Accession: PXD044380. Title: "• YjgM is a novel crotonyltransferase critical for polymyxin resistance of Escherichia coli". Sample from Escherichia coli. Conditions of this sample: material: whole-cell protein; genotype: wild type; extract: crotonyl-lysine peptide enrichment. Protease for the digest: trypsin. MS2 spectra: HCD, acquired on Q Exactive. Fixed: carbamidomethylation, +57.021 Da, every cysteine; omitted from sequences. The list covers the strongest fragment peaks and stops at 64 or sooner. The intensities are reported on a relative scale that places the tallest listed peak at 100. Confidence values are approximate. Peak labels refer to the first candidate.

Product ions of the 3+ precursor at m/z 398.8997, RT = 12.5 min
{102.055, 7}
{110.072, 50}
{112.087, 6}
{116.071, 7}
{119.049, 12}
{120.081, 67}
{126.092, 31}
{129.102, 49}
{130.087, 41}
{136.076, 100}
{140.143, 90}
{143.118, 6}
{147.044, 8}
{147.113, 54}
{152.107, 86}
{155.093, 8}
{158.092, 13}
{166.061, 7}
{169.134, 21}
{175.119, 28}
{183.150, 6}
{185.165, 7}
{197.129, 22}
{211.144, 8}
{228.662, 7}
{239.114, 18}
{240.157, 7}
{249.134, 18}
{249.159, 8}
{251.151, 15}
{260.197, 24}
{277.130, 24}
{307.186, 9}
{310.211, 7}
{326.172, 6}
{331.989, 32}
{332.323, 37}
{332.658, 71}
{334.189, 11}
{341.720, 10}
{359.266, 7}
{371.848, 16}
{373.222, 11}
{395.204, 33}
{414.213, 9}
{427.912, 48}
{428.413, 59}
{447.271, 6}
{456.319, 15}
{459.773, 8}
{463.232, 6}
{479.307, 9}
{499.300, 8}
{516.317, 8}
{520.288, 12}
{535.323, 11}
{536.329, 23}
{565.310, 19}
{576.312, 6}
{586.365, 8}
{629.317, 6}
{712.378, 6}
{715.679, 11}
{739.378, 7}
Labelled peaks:
102.055  imm E
110.072  imm H
129.102  y1-H2O
130.087  y1-NH3
136.076  imm Y
147.113  y1
228.662  y4++
249.159  a2
260.197  y2
310.211  int PVI
326.172  int EPV
359.266  y3
414.213  b3
447.271  int LHK[+68.0262]
456.319  y4
459.773  y7++
463.232  int HK[+68.0262]E
516.317  y8++
576.312  int LHK[+68.0262]E
739.378  b5
Sequences that fit:
1. YLHK[+68.0262]EPVIK (confidence 0.90)
Formula: C58H91N13O14
Calculated monoisotopic mass: 1193.6808 Da
Precursor mass error: -3.0 ppm
Explained intensity: 31%
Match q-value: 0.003
Source protein: 2,7-anhydro-N-acetylneuraminate hydratase (nanY, P39353)
Location: 71-79
Precursor neutral mass: 1193.677 Da